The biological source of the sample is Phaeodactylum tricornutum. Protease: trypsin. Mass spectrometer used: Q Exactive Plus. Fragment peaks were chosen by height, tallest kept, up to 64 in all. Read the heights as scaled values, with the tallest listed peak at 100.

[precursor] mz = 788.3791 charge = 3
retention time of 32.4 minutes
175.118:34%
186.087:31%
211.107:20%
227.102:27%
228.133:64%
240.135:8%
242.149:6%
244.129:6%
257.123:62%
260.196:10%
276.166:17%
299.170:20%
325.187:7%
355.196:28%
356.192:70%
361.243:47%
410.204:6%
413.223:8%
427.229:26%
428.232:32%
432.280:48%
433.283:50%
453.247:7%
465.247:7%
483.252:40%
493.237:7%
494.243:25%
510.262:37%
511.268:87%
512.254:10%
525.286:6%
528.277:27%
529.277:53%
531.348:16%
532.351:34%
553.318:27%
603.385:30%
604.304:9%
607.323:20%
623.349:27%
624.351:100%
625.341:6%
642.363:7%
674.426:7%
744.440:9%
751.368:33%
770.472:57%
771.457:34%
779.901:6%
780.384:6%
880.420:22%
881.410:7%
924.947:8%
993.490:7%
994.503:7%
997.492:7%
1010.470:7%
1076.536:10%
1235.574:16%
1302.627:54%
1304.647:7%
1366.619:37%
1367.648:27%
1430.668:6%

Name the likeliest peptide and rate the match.
VQASEPEKQPEM(ox)LEFQAETR (0.99)

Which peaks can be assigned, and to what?
175.118 (y1 +R), 276.166 (y2 +T), 604.304 (y5 +QAE), 751.368 (y6 +F), 880.420 (y7 +E), 993.490 (y8 +L), 1366.619 (y11 +PEM(ox)), 924.947 (y15^2), 228.133 (b2 +VQ), 299.170 (b3 +A), 997.492 (b9), 1302.627 (y11-64), 211.107 (b2-17), 1076.536 (b10-18)

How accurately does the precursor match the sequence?
theoretical_mz=788.3776; error=+1.9 ppm.